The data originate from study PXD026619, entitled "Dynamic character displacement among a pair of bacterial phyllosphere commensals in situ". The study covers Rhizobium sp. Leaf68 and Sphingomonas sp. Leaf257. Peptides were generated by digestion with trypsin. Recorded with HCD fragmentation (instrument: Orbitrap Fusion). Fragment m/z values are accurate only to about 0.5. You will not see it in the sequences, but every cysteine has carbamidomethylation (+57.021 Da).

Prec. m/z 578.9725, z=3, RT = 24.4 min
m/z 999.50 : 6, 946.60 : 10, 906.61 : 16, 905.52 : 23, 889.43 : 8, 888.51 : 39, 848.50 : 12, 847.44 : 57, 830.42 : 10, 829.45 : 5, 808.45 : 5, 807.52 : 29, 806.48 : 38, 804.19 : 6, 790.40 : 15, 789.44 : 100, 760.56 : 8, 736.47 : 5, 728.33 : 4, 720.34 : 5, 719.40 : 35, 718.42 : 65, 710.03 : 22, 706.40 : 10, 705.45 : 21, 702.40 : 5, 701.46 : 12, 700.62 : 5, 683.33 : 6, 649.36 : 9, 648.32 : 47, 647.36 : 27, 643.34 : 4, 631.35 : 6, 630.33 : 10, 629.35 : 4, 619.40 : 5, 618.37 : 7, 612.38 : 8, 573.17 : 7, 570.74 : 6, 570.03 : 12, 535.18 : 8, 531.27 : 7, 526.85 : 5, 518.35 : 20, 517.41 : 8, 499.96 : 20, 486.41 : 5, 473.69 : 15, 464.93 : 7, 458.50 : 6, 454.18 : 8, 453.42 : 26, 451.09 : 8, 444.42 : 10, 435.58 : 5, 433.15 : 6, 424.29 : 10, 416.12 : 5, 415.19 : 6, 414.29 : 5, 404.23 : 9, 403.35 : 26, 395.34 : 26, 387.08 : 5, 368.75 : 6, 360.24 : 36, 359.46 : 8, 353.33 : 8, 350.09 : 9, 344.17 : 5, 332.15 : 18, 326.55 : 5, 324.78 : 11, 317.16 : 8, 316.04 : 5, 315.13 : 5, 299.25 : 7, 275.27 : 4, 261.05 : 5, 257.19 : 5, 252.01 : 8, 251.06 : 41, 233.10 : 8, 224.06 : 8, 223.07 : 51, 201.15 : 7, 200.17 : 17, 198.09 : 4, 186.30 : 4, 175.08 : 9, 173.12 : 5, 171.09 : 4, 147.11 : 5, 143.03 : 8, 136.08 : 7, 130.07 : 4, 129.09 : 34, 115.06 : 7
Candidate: KSTPYAAQVAAEDAGKK, almost certain
Modified residues: none | Formula: C75H123N21O26 | Precursor error: +0.5 ppm | Matched intensity: 51% | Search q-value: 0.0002 | Neutral mass: 1733.896 Da
Matched peaks:
129.09 → y1-H2O
136.08 → imm(Y)
147.11 → y1
257.19 → y2-H2O
275.27 → y2
317.16 → b3
332.15 → y3
360.24 → b7²⁺
395.34 → y8²⁺
403.35 → y4
404.23 → y4+i
414.29 → b4
424.29 → b8²⁺
473.69 → b9²⁺ or y14³⁺
499.96 → y10-H2O²⁺
518.35 → y5
629.35 → y6-H2O
630.33 → b6-H2O or y6-NH3
647.36 → y6
648.32 → b6
649.36 → b6+i
710.03 → y14²⁺
718.42 → y7
760.56 → y15²⁺
789.44 → y8
790.40 → y8+i
829.45 → b8-H2O
830.42 → b8-NH3
847.44 → b8
848.50 → b8+i
888.51 → y9
889.43 → y9+i
946.60 → b9